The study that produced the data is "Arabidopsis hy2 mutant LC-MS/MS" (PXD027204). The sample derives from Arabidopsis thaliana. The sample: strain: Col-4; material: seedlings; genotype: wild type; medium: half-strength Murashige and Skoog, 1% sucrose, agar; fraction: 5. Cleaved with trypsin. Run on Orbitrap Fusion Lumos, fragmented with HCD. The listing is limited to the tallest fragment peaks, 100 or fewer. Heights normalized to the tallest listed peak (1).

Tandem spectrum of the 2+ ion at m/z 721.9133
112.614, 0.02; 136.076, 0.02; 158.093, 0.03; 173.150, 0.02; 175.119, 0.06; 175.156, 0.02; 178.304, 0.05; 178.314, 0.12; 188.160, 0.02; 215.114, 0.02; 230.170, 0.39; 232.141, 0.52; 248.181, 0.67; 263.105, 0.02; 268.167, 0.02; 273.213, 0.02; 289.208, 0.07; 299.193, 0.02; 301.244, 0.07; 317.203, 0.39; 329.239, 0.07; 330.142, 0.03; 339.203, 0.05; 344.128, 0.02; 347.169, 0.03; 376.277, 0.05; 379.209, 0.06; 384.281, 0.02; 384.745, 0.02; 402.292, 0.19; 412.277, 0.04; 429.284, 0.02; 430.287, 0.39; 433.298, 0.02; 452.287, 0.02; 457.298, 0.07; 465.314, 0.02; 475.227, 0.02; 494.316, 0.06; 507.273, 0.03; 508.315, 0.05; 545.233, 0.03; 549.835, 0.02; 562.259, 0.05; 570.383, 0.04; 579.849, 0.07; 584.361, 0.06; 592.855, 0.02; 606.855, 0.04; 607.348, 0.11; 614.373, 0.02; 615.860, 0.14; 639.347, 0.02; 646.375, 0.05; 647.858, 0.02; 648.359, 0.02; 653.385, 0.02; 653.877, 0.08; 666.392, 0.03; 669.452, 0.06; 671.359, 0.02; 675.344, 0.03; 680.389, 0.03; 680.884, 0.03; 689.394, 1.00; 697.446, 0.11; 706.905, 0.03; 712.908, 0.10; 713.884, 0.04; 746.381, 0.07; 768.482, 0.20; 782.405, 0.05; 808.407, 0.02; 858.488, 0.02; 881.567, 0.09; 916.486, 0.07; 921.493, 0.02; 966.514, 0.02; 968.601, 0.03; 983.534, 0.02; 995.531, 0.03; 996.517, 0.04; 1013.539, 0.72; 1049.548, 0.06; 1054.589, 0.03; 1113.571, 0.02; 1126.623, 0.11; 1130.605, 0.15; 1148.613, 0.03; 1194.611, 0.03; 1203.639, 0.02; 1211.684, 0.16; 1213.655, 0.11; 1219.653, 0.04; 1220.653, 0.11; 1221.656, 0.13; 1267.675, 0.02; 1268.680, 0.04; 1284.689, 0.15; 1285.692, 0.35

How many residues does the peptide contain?
Number of residues: 12.

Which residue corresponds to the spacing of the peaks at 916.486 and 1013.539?
Peak-to-peak difference 97.053; matches proline (P), residue mass 97.053.

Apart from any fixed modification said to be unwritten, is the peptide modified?
Yes, the peptide bears a TMT 6/10/11-plex tag on the N-terminus.

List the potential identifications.
[+229.1629]-SLPGLAISQDGR
Reliability: 99%
Runners-up: -

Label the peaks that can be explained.
158.09 is y1-NH3, 175.12 is y1, 215.11 is y2-NH3, 230.17 is tag ion, 232.14 is y2, 268.17 is int(LPG), 289.21 is a1, 317.20 is b1, 330.14 is y3-NH3, 339.20 is int(PGLA), 347.17 is y3, 402.29 is a2, 412.28 is b2-H2O, 430.29 is b2, 452.29 is int(PGLAI), 475.23 is y4, 507.27 is y10++, 545.23 is y5-NH3, 562.26 is y5, 584.36 is b4, 669.45 is a5, 675.34 is y6, 697.45 is b5, 712.91 is precursor-H2O++, 746.38 is y7, 768.48 is b6, 881.57 is b7, 916.49 is y9, 968.60 is b8, 995.53 is y10-H2O, 996.52 is y10-NH3, 1013.54 is y10, 1126.62 is y11, 1211.68 is b10